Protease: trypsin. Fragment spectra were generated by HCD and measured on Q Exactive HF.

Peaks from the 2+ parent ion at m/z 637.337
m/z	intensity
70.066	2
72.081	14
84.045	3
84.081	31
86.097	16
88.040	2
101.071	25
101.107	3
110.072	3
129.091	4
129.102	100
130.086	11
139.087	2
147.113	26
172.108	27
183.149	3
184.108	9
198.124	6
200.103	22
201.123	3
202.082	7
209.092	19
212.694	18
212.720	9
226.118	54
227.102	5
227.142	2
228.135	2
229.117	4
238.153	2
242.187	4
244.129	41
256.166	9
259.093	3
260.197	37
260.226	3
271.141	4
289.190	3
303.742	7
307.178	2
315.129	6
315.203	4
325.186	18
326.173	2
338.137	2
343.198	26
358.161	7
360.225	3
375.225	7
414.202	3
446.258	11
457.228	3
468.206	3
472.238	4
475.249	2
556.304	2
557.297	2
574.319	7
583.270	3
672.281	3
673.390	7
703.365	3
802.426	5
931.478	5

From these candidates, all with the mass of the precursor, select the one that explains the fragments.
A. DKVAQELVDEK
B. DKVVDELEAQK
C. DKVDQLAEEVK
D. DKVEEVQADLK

D, peptide DKVEEVQADLK. Count of matched b and y ions: 4 for A, 6 for B, 5 for C and 11 for D.

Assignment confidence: confident, 99%
Identified fragments: 129.102 y1-18, 226.118 b2-18, 244.129 b2, 260.197 y2, 84.081 immonium K-17, 172.108 internal-QA-28, 147.113 y1, 343.198 b3, 101.071 immonium Q, 200.103 internal-QA, 325.186 b3-18, 86.097 immonium L/I, 72.081 immonium V, 130.086 y1-17, 446.258 y4, 673.390 y6, 358.161 internal-VEE, 375.225 y3, 574.319 y5, 315.129 internal-QAD, 802.426 y7, 931.478 y8, 227.102 b2-17, 472.238 b4, 229.117 internal-VE, 242.187 y2-18, 315.203 a3, 84.045 immonium E-18, 201.123 internal-VE-28, 259.093 internal-EE, 457.228 y8-18(2+), 583.270 b5-18, 101.107 immonium K, 557.297 y5-17, 556.304 y5-18, 326.173 b3-17, 88.040 a1, 228.135 internal-VQ